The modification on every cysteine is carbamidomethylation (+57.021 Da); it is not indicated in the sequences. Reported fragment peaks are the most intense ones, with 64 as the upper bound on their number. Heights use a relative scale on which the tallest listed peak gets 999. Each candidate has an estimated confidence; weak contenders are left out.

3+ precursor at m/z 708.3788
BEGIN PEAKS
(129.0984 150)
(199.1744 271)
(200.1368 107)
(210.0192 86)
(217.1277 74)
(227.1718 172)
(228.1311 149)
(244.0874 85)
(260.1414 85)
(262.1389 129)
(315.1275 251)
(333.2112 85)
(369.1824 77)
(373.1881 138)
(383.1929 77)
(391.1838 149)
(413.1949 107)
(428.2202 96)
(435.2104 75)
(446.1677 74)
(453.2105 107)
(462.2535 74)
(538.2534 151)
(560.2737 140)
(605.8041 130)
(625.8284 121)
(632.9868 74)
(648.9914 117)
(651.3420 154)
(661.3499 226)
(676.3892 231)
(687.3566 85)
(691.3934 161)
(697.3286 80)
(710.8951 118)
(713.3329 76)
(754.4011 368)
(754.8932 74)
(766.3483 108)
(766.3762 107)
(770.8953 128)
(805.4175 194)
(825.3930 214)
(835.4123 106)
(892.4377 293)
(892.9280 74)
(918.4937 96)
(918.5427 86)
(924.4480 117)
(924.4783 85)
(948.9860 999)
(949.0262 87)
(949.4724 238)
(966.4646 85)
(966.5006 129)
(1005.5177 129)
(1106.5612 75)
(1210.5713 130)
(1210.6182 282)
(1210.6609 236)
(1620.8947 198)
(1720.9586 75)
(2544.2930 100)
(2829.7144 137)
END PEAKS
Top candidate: LIINEAMKPFSLDIFEDK (prob. 99%)
Modified residues: none | Chemical formula: C98H155N21O29S | Theoretical neutral mass: 2122.1020 Da | Mass error: +5.9 ppm | Backbone bonds with an ion: 12 of 17 | Precursor neutral mass: 2122.115 Da | Stretches of unproven order: A6-K8, P9-F10, S11-L12, D17-K18
Ion assignments:
BEGIN PEAKS
(129.0984 150) "?"
(199.1744 271) "?"
(200.1368 107) "?"
(210.0192 86) "?"
(217.1277 74) "?"
(227.1718 172) "b2"
(228.1311 149) "?"
(244.0874 85) "?"
(260.1414 85) "?"
(262.1389 129) "y2"
(315.1275 251) "?"
(333.2112 85) "?"
(369.1824 77) "?"
(373.1881 138) "?"
(383.1929 77) "?"
(391.1838 149) "y3"
(413.1949 107) "?"
(428.2202 96) "?"
(435.2104 75) "?"
(446.1677 74) "?"
(453.2105 107) "?"
(462.2535 74) "?"
(538.2534 151) "y4"
(560.2737 140) "internal-PFSLD"
(605.8041 130) "y10^2+"
(625.8284 121) "?"
(632.9868 74) "y16^3+"
(648.9914 117) "?"
(651.3420 154) "y5"
(661.3499 226) "y11-17^2+"
(676.3892 231) "?"
(687.3566 85) "?"
(691.3934 161) "?"
(697.3286 80) "?"
(710.8951 118) "?"
(713.3329 76) "?"
(754.4011 368) "?"
(754.8932 74) "?"
(766.3483 108) "y6"
(766.3762 107) "?"
(770.8953 128) "y13^2+"
(805.4175 194) "?"
(825.3930 214) "?"
(835.4123 106) "y14^2+"
(892.4377 293) "y15^2+"
(892.9280 74) "?"
(918.4937 96) "?"
(918.5427 86) "?"
(924.4480 117) "?"
(924.4783 85) "?"
(948.9860 999) "y16^2+"
(949.0262 87) "?"
(949.4724 238) "?"
(966.4646 85) "y8"
(966.5006 129) "?"
(1005.5177 129) "y17^2+"
(1106.5612 75) "?"
(1210.5713 130) "?"
(1210.6182 282) "y10"
(1210.6609 236) "?"
(1620.8947 198) "?"
(1720.9586 75) "?"
(2544.2930 100) "?"
(2829.7144 137) "?"
END PEAKS

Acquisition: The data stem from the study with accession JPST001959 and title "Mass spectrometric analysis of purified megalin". Source species: Rattus rattus. Megalin was purified from rat tissue and analysed by mass spectrometry to identify co-purified proteins that may be endogenous ligands. The study consists of a single run of the purified megalin preparation. Recorded for this sample: extract: purified megalin with co-purified proteins. Enzyme used for proteolysis: trypsin. Spectra from TripleTOF 5600.